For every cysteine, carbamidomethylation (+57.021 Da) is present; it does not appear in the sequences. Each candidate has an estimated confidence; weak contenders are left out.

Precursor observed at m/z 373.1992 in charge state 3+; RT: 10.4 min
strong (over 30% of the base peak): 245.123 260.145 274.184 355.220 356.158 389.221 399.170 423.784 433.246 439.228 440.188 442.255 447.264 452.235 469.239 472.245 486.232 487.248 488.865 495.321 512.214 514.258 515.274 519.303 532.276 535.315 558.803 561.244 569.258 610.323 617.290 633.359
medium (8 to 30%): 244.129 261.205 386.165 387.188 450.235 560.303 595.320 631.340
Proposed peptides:
1. KAATDVENAAK: low, 60%
Neutral mass: 1116.576 Da
Interpreted peaks: 532.276 (y(5)), 487.248 (b(5)), 469.239 (b(5)-H2O), 514.258 (y(5)-H2O), 244.129 (b(5)^2+), 631.340 (y(6))

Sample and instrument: Sample source (organism): Flavobacterium sp. F52. Experimental condition: strain: DSM2064 (UW101); material: whole cells; medium: minimal A medium with xyloglucan. The sample was digested using trypsin. Measured on Orbitrap Fusion.